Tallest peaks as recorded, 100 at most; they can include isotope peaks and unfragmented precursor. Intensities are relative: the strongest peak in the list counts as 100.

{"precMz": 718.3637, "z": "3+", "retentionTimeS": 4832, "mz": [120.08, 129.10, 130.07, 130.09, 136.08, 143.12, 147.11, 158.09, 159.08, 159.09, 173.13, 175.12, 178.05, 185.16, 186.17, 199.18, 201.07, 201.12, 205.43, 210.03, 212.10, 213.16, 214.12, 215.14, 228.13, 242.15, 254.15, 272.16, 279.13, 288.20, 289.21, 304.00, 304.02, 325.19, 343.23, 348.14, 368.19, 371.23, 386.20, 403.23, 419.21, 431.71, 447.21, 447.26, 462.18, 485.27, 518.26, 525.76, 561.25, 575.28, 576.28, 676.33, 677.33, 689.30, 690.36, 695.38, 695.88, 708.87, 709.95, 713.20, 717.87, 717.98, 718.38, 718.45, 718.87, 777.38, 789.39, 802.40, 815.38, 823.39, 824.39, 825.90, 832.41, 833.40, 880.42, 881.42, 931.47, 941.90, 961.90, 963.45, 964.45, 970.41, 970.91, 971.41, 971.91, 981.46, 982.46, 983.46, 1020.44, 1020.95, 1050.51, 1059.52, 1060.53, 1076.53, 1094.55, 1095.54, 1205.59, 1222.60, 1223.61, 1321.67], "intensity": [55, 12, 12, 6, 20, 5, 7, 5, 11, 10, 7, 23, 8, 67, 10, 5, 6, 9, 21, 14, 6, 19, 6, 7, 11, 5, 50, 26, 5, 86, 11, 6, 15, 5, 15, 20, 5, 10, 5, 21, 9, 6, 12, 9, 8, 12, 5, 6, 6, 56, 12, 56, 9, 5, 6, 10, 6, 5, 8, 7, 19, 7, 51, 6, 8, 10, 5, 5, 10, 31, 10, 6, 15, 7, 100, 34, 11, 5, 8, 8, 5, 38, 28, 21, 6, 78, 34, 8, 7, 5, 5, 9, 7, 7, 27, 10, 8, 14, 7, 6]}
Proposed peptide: ASLVNPCFVQITGFTGDDLR 99%
Chemical formula: C95H149N25O30S | Precursor error: +3.2 ppm | Intensity explained: 70% | Protein: NACHT, LRR and PYD domains-containing protein 13 (NLRP13, Q86W25) | Residues: 373-392 | Species: Homo sapiens
Annotated peaks:
120.08	imm. F
158.09	y(1)-NH3
159.08	b(2)
173.13	int SL-CO
175.12	y(1)
185.16	int LV-CO
186.17	int LV-CO+i
201.07	int PC
201.12	int SL
212.10	int NP
213.16	int LV
214.12	int VN
215.14	int IT
228.13	int VQ
242.15	int QI
254.15	b(3)-H2O
272.16	b(3)
279.13	y(5)-H2O^2
288.20	y(2)
289.21	y(2)+i
343.23	a(4)
348.14	int PCF
371.23	b(4)
386.20	y(3)-NH3
403.23	y(3)
431.71	y(8)-H2O^2
447.21	int PCFV
462.18	int NPCF
485.27	b(5)
518.26	y(4)
575.28	y(5)
576.28	y(5)+i
676.33	y(6)
677.33	y(6)+i
815.38	b(8)-NH3
823.39	y(7)
824.39	y(7)+i
825.90	y(15)-H2O^2
832.41	b(8)
880.42	y(8)
881.42	y(8)+i
931.47	b(9)
963.45	y(9)-H2O
964.45	y(9)-H2O+i
981.46	y(9)
982.46	y(9)+i
983.46	y(9)+2i
1059.52	b(10)
1060.53	b(10)+i
1076.53	y(10)-H2O
1094.55	y(10)
1095.54	y(10)+i
1205.59	y(11)-NH3
1222.60	y(11)
1223.61	y(11)+i
1321.67	y(12)

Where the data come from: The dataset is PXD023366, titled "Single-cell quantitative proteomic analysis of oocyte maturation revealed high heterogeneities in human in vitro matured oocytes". Sample origin: Homo sapiens. Sample conditions: material: oocyte (single cell); time: germinal vesicle stage; treatment: none (immature). Digested with trypsin. How were the spectra acquired? On Q Exactive HF, using HCD.